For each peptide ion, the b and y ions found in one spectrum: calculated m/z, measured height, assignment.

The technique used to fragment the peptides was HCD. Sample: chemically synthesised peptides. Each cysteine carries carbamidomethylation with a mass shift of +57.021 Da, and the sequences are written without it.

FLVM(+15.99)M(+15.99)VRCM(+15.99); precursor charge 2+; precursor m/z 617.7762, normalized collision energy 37
166.0532	387	y(1)
261.1598	999	b(2)
326.0839	117	y(2)
360.2282	82	b(3)
438.1657	144	y(6)^2
482.1850	428	y(3)
487.7000	63	y(7)^2
507.2636	28	b(4)
581.2534	342	y(4)
728.2888	392	y(5)
875.3242	308	y(6)
974.3926	154	y(7)

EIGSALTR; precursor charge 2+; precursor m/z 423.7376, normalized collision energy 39
175.1190	344	y(1)
243.1339	23	b(2)
276.1666	233	y(2)
389.2507	392	y(3)
460.2878	389	y(4)
547.3198	134	y(5)
604.3413	999	y(6)
717.4254	27	y(7)

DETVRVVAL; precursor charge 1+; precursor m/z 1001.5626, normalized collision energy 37
245.0768	588	b(2)
346.1245	999	b(3)
445.1929	159	b(4)
557.3770	222	y(5)
601.2940	601	b(5)
757.4930	314	y(7)
886.5356	948	y(8)

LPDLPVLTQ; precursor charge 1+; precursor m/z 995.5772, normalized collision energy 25
147.0764	16	y(1)
211.1441	16	b(2)
248.1241	31	y(2)
326.1711	139	b(3)
361.2082	56	y(3)
439.2551	200	b(4)
460.2766	3	y(4)
536.3079	78	b(5)
557.3293	999	y(5)
635.3763	693	b(6)
670.4134	112	y(6)
748.4603	623	b(7)
785.4404	19	y(7)
849.5081	277	b(8)
882.4931	86	y(8)

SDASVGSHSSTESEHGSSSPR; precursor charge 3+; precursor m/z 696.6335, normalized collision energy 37
203.0663	508	b(2)
272.1717	166	y(2)
274.1034	272	b(3)
361.1354	249	b(4)
364.1777	390	y(7)^2
533.2678	158	y(5)
590.2892	999	y(6)
674.2922	260	y(13)^2
727.3482	251	y(7)
742.8217	331	y(14)^2
814.8484	286	y(16)^2
943.4172	340	y(19)^2
943.4228	340	y(9)
1260.5450	214	y(12)
1347.5771	225	y(13)

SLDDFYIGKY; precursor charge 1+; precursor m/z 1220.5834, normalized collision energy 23
310.1761	59	y(2)
367.1976	177	y(3)
431.1772	68	b(4)
480.2816	527	y(4)
578.2457	195	b(5)
643.3450	375	y(5)
741.3090	999	b(6)
790.4134	447	y(6)
854.3931	936	b(7)
905.4404	325	y(7)
911.4146	311	b(8)
1020.4673	137	y(8)
1039.5095	556	b(9)

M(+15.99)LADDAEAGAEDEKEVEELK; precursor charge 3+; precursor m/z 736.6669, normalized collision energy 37
147.1128	999	y(1)
260.1969	531	y(2)
261.1267	942	b(2)
332.1638	401	b(3)
389.2395	285	y(3)
447.1908	101	b(4)
518.2820	263	y(4)
617.3505	253	y(5)
659.8223	128	y(11)^2
688.3330	128	y(12)^2
723.8516	209	y(13)^2
746.3931	342	y(6)
788.3729	88	y(14)^2
874.4880	251	y(7)
974.4369	104	y(18)^2
1003.5306	286	y(8)
1118.5576	245	y(9)
1247.6001	231	y(10)
1375.6587	356	y(12)
1446.6958	247	y(13)

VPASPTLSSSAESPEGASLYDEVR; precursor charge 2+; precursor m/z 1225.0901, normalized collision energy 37
175.1190	431	y(1)
197.1284	424	b(2)
268.1656	257	b(3)
274.1874	577	y(2)
355.1976	332	b(4)
403.2299	973	y(3)
452.2504	50	b(5)
518.2569	207	y(4)
553.2980	68	b(6)
666.3821	78	b(7)
681.3203	193	y(5)
794.4043	145	y(6)
881.4363	297	y(7)
952.4734	91	y(8)
1009.4949	654	y(9)
1138.5375	65	y(10)
1235.5902	999	y(11)
1322.6223	743	y(12)
1451.6649	305	y(13)
1522.7020	302	y(14)
1609.7340	267	y(15)
1696.7660	330	y(16)
1783.7981	383	y(17)
1896.8822	82	y(18)
1997.9298	66	y(19)